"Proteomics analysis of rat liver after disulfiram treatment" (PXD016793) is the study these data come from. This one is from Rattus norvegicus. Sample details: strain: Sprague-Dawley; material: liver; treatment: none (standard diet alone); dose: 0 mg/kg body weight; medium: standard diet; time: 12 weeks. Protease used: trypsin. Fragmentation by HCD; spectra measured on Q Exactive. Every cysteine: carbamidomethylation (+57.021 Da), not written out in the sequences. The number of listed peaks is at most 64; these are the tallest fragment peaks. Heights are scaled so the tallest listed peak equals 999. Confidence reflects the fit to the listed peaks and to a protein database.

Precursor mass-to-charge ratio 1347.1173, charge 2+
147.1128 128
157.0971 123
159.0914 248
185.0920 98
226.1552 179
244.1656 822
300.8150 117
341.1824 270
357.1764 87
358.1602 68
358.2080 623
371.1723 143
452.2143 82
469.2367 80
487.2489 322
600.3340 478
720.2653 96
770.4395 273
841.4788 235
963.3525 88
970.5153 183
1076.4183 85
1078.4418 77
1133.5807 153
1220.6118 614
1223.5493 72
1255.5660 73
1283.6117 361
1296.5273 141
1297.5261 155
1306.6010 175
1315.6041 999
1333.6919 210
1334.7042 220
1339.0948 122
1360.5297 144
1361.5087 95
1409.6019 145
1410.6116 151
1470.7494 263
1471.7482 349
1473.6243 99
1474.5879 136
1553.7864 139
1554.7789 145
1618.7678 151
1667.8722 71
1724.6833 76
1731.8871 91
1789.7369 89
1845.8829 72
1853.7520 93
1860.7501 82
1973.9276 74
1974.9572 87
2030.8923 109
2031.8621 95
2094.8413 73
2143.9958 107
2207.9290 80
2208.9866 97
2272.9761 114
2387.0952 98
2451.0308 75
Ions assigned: 147.1128 y1 | 157.0971 a2 | 159.0914 immonium W | 185.0920 b2 | 226.1552 y2-18 | 244.1656 y2 | 341.1824 y3-17 | 357.1764 int(ENL) | 358.2080 y3 | 371.1723 b3 | 469.2367 y4-18 | 487.2489 y4 | 600.3340 y5 | 720.2653 b6 | 770.4395 y7 | 841.4788 y8 | 963.3525 b8 | 970.5153 y9 | 1076.4183 b9 | 1133.5807 y10 | 1220.6118 y11 | 1296.5273 b11-64 | 1297.5261 b11-64 13C | 1333.6919 y12 | 1334.7042 y12 13C | 1360.5297 b11 | 1470.7494 y13 | 1471.7482 y13 13C | 1473.6243 b12 | 1553.7864 y14-64 | 1554.7789 y14-64 13C
Assignment: SPWSM[+15.9949]DENLM[+15.9949]HISYEAGILENPK (0.99)
Modifications: oxidation on M5 and oxidation on M10
Monoisotopic mass: 2692.2149 Da
Precursor mass error: +1.9 ppm
Source protein: Argininosuccinate synthase (Ass1, P09034)
Position in protein: 177-199
Protein's organism: Rattus norvegicus